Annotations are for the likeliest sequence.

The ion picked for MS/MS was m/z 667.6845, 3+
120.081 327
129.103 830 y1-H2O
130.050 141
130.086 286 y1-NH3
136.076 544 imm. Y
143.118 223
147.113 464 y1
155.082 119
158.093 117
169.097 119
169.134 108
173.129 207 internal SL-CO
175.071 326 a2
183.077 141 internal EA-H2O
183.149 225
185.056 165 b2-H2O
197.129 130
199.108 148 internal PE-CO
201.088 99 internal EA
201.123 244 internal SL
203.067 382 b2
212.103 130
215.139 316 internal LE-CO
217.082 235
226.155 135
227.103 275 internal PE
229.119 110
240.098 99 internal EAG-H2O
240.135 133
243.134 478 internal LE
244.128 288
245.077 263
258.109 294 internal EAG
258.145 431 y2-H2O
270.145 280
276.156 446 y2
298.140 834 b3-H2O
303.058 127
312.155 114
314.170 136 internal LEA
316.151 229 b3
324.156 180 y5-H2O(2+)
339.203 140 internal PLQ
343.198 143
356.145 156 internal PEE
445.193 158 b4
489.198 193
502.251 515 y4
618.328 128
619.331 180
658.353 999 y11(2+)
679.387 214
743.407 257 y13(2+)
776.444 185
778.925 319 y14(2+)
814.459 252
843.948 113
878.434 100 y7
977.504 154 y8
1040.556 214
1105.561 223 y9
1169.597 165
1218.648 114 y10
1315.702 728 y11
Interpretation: DSLEAGLPLQVRGYPEEK
Est. probability: 99%
Modified residues: none | Molecular formula: C88H141N23O30 | Theoretical neutral mass: 2000.0215 Da | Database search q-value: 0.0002

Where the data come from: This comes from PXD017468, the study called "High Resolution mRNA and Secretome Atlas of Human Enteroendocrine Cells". Sample: Homo sapiens. Conditions of this sample: material: organoid conditioned medium; treatment: forskolin; dose: 10 µM; time: 24 h secretion after 5 days differentiation; extract: 10 kDa filtrate, endogenous peptides. Digestion: trypsin. How were the spectra acquired? On Q Exactive HF, using HCD.